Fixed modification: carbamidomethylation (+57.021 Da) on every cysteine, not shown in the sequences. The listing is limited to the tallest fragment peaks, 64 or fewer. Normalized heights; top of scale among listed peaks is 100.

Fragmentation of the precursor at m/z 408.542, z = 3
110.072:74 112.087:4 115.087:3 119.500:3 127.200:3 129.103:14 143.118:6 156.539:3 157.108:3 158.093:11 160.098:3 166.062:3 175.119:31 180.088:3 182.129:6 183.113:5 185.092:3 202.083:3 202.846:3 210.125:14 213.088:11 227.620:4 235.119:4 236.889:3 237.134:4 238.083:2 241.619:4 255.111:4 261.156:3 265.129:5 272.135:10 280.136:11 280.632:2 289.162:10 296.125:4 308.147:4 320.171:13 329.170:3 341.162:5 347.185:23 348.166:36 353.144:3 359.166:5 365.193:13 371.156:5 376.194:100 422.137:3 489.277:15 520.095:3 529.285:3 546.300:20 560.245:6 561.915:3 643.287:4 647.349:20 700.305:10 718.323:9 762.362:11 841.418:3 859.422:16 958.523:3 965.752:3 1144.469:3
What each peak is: 175.12: y1+ +R | 289.16: y2+ +N | 376.19: y3+ +S | 489.28: y4+ +I | 546.30: y5+ +G | 647.35: y6+ +T | 859.42: y8+ +PD | 365.19: b3+ +QVH | 157.11: y1-H2O+ | 158.09: y1-NH3+ | 272.14: y2-NH3+ | 359.17: y3-NH3+ | 180.09: y3-NH3++ | 841.42: y8-H2O+ | 210.13: b2-H2O+ | 347.19: b3-H2O+ | 348.17: b3-NH3+ | 560.25: b5-NH3+ | 280.14: b5-H2O++ | 185.09: int PD-CO | 202.08: int SN | 213.09: int PD | 235.12: int HP | 237.13: int VH | 371.16: int PDTG | 110.07: imm H | 112.09: imm R-NH3
Peptide matches:
#1 QVHPDTGISNR 0.99
Mods: none
Molecular formula: C50H82N18O18
Theoretical neutral mass: 1222.6054 Da
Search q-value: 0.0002
Protein's organism: Neurospora crassa

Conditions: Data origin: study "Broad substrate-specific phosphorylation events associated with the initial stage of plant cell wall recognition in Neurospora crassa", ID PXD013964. Organism: Neurospora crassa. Digestion was done with trypsin. Instrument for these spectra: Q Exactive.